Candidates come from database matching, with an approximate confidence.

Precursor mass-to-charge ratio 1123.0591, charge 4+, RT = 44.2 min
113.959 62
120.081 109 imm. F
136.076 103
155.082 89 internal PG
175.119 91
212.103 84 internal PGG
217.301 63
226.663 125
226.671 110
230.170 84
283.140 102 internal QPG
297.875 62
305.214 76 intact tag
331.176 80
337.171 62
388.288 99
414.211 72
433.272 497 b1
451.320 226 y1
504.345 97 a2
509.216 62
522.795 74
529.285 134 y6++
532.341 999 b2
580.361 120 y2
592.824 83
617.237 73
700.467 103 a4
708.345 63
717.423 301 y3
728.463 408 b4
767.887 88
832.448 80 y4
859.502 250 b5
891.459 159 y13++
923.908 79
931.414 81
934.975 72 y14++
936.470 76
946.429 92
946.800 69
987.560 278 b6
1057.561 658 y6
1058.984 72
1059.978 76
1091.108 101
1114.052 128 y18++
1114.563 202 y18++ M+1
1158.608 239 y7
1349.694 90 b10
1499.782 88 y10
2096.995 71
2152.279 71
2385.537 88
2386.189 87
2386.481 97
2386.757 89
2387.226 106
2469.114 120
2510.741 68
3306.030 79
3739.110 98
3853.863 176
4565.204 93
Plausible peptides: {"(+304.21)-QVPVMQGTGM(+15.99)QGASIQGGSQPGGFSPGQNQVTPQDHEK(+304.21)": "very likely, 90%"}
PTMs: a TMTpro tag on the N-terminus, oxidation on M10 and a TMTpro tag on K38 | Chemical formula: C177[13C]14H304N52[15N]4O64S2 | Explained intensity: 63% | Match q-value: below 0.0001 | Taxon: Homo sapiens | Measured neutral mass: 4488.207 Da | Residues whose order the peaks leave open: P3-V4, G7-M10, Q11-Q20, P21-F24, P26-Q28, N29-V31, P33-Q34

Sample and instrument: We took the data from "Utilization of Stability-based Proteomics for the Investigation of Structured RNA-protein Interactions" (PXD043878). The sample comes from Homo sapiens. Sample details: strain: LNCaP; material: nuclear lysate. Digestion: trypsin. Acquisition details: instrument Orbitrap Exploris 480, fragmentation HCD.